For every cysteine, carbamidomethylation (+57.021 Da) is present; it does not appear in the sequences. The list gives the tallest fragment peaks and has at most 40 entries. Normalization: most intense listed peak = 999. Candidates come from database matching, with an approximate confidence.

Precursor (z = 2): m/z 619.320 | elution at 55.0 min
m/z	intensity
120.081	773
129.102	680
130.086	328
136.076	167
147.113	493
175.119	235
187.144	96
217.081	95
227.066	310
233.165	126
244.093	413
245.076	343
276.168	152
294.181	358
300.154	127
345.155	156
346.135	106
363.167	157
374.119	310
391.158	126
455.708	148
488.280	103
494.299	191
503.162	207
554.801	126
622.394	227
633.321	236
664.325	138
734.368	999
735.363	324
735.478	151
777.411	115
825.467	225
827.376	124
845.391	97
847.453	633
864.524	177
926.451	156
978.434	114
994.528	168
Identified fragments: y(1) +K 147.113 | y(2) +F 294.181 | y(4) +TV 494.299 | y(5) +K 622.394 | y(6) +L 735.478 | y(7) +E 864.524 | y(9)++ +DE 554.801 | b(2) +(ac)-SD 245.076 | b(3) +E 374.119 | b(4) +E 503.162 | b(7) +LKT 845.391 | y(1)-H2O 129.102 | y(1)-NH3 130.086 | y(8)-H2O++ 488.280 | b(2)-H2O 227.066 | b(7)-H2O 827.376 | b(8)-H2O 926.451 | a(2) 217.081 | immonium F 120.081
Leading candidate: (ac)-SDEELKTVFK 99%
Modifications: acetylation on the N-terminus

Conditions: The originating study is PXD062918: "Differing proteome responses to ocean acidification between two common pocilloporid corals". Origin (species): Stylophora pistillata. Cleavage enzyme: trypsin. Fragmentation technique: HCD.